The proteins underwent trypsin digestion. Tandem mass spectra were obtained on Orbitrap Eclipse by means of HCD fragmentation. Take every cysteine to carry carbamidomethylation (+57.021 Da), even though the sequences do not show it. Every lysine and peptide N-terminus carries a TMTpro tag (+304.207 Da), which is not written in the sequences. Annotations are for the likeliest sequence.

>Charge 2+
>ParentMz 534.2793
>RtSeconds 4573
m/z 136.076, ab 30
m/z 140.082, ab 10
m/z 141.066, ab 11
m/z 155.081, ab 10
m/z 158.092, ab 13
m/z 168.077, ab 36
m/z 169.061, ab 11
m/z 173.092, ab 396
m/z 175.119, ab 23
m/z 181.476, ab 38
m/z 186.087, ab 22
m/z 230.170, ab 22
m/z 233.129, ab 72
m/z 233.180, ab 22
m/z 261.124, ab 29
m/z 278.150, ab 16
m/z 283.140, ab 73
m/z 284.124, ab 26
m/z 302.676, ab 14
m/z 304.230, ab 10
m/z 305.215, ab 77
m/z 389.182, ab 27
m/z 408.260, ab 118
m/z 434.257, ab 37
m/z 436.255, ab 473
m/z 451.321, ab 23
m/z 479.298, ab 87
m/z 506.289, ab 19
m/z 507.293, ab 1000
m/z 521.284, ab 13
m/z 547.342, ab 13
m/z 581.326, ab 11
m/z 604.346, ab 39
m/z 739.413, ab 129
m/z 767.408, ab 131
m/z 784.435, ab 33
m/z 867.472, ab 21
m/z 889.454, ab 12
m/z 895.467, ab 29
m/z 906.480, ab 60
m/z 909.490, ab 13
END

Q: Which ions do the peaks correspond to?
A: 173.09 [y2 +GP], 436.26 [b1 +M], 507.29 [b2 +A], 604.35 [b3 +P], 767.41 [b4 +Y], 895.47 [b5 +Q], 155.08 [y2-H2O], 283.14 [y3-H2O], 284.12 [y3-NH3], 408.26 [a1], 479.30 [a2], 739.41 [a4], 867.47 [a5], 158.09 [QG-CO internal], 186.09 [QG internal], 233.13 [PY-CO internal], 261.12 [PY internal], 389.18 [PYQ internal], 136.08 [immonium Y], 305.22 [tag ion]

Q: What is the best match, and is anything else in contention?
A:
1. MAPYQGP (95%)

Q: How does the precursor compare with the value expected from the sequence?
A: The m/z should be 534.2794 in theory, so the error is -0.1 ppm.

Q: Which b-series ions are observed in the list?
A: b1, b2, b3, b4 and b5.

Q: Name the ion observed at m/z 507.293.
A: mz=507.293; ion=b2; description=the first 2 residues (MA), charge 1+